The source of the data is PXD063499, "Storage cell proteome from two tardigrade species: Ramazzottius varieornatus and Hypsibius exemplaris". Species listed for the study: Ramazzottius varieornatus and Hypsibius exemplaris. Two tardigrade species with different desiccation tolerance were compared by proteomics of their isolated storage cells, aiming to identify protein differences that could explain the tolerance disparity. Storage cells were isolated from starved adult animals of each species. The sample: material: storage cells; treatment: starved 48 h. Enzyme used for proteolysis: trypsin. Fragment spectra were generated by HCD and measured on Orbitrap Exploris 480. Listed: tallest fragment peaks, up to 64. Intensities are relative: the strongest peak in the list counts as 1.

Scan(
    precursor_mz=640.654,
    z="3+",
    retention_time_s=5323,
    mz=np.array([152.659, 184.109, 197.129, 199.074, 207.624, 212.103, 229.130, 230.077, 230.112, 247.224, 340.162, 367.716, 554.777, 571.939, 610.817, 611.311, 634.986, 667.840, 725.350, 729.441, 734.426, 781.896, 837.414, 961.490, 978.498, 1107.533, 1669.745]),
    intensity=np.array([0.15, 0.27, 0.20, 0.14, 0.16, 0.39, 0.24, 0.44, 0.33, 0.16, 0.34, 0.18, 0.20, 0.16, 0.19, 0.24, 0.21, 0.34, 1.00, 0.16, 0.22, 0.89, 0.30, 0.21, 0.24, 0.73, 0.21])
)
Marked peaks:
| m/z | ion |
|---|---|
| 734.426 | y6 |
| 367.716 | y6++ |
| 978.498 | y8 +ED |
| 1107.533 | y9 +E |
| 610.817 | y10++ +I |
| 667.840 | y11++ +N |
| 725.350 | y12++ +D |
| 781.896 | y13++ +I |
| 230.112 | b3 +AGT |
| 207.624 | y4-NH3++ |
| 961.490 | y8-NH3 |
| 837.414 | y14-NH3++ |
| 212.103 | b3-H2O |
| 340.162 | b4-H2O |
| 634.986 | p-NH3+++ |
| 230.077 | internal DN |
Candidates:
1. AGTQIDNIEEDFRNGLK, 0.99
Elemental formula: C81H130N24O30 | Monoisotopic mass: 1918.9385 Da | Matched intensity: 74% | Bond coverage: 8 of 16 | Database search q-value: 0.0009 | Organism: Ramazzottius varieornatus | Stretches of unproven order: A1-T3, E10-D11, F12-K17